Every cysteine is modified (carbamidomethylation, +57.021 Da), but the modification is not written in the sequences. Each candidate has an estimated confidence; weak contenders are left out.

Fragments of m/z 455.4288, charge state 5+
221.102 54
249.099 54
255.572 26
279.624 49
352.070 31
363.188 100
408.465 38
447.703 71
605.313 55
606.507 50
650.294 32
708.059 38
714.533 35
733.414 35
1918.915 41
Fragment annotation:
363.188,y(3) +SEK
605.313,y(5) +EI
733.414,y(6) +K
1918.915,y(18)-NH3
249.099,b(2)-H2O
ID: EHAEHAAGHLSADTIKEISEK
Confidence in the match: 60%
Lower-ranked matches: nothing close
Neutral mass: 2272.108 Da

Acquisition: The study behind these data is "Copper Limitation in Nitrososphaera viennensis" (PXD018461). The sample derives from Nitrososphaera viennensis EN76. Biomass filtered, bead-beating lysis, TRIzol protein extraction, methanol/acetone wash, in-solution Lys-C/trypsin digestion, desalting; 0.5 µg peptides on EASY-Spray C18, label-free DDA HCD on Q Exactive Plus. Sample details: strain: EN76; material: cells; treatment: copper limitation (TETA chelator); time: 13 days; extract: TRIzol protein extract. Digested with trypsin. The measurements were made on Q Exactive Plus. Fragment m/z values are singly charged equivalents where a charge could be assigned, and as recorded otherwise.